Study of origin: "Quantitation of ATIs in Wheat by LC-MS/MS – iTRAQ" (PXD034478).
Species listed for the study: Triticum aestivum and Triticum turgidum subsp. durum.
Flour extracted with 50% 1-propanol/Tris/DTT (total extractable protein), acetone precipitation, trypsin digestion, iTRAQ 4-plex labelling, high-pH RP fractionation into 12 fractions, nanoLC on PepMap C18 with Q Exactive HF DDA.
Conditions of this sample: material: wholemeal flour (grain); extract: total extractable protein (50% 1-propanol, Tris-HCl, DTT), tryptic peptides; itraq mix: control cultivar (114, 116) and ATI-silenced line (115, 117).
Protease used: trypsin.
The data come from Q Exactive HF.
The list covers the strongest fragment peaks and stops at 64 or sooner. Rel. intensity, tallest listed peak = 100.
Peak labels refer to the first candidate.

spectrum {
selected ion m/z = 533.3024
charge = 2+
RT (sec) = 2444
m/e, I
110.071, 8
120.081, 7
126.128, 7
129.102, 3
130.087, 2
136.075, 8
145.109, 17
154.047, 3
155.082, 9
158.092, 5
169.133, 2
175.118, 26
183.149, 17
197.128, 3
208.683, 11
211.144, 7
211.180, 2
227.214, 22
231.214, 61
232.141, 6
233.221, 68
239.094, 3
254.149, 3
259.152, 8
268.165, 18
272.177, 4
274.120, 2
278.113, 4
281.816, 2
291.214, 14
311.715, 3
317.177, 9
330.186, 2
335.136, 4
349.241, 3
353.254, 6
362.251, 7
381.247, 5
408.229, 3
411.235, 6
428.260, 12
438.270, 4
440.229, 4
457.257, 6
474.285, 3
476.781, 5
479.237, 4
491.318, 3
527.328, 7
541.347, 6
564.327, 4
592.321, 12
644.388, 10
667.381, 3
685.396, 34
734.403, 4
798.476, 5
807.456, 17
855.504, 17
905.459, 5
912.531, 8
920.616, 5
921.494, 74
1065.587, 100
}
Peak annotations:
| m/z | ion |
|---|---|
| 175.118 | y1 |
| 474.285 | y3 |
| 644.388 | y5 |
| 807.456 | y6 |
| 259.152 | b1 |
| 479.237 | b3 |
| 592.321 | b4 |
| 158.092 | y1-NH3 |
| 457.257 | y3-NH3 |
| 564.327 | a4 |
| 136.075 | immonium Y |
| 145.109 | cleaved tag |
ID: (+144.10)-NYGIWLR
How sure: 90%
PTMs: an iTRAQ 4-plex tag on the N-terminus | Formula: C48[13C]3H76N13[15N]O11 | Theoretical neutral mass: 1064.5889 Da | Intensity explained: 16% | Bond coverage: 5 of 6 | Measured neutral mass: 1064.590 Da